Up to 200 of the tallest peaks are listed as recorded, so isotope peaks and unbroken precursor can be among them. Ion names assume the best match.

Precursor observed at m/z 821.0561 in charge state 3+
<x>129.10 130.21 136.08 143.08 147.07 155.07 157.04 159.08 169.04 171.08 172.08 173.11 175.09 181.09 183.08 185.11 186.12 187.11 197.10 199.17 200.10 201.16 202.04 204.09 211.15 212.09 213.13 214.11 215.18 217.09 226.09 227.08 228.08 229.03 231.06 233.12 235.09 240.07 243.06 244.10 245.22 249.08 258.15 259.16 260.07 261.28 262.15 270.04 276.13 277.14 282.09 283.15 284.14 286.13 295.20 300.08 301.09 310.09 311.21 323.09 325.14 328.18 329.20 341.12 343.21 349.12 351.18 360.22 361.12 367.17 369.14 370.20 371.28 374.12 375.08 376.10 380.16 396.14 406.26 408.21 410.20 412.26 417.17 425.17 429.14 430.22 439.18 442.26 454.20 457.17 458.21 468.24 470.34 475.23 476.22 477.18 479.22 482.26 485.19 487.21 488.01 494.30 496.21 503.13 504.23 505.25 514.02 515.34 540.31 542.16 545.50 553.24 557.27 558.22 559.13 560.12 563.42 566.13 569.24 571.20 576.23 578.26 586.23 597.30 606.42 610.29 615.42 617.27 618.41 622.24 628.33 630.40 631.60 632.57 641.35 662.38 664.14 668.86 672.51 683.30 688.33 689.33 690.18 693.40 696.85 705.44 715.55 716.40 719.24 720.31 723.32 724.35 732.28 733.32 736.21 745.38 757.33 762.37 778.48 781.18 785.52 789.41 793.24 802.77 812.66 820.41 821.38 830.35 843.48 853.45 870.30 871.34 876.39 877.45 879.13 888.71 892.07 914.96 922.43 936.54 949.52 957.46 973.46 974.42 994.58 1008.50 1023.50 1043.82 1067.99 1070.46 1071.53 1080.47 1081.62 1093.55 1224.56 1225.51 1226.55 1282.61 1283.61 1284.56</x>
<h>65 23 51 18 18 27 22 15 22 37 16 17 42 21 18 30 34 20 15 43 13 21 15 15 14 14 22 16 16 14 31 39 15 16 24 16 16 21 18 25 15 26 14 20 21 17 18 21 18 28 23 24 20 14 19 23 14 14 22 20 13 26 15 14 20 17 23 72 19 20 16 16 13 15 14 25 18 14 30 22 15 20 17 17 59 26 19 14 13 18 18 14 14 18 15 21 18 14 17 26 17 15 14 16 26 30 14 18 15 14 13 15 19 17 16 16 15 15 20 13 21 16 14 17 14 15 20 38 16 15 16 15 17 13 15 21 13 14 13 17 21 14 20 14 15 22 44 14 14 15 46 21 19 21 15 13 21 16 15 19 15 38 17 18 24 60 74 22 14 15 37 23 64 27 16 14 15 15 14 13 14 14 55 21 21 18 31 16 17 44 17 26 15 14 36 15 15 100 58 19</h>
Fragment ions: 175.09 y1, 226.09 b2-H2O, 227.08 b2-NH3, 244.10 b2, 468.24 b4-NH3, 485.19 b4, 504.23 y4, 586.23 b5, 617.27 y5, 618.41 y5 isotope, 732.28 y6, 733.32 b6, 789.41 y7, 876.39 y8, 877.45 y8 isotope, 1023.50 y9, 1080.47 y10, 1081.62 y10 isotope, 1224.56 y12, 1225.51 y12 isotope
Rank 1: QDKLTFIDM(+15.99)EGSGFSGDIESLR - 99%
PTMs: oxidation on M9
Cleavages seen: 13 of 21
Residues whose order the peaks leave open: Q1-D2, K3-L4, I7-E10, G11-S12, E19-L21

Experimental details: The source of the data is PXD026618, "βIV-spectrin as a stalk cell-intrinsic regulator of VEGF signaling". Sample organism: Mus musculus. The study asks how the cytoskeletal protein betaIV-spectrin regulates sprouting angiogenesis and VEGF receptor 2 signaling. Proteomes and phosphoproteomes of control and betaIV-spectrin knockdown (shRNA) mouse embryonic endothelial cells were compared by label-free LC-MS/MS. Experimental condition: material: endothelial cells. For these measurements the instrument was Orbitrap Fusion Lumos. Low-resolution MS/MS; allow 0.5 m/z on fragment masses.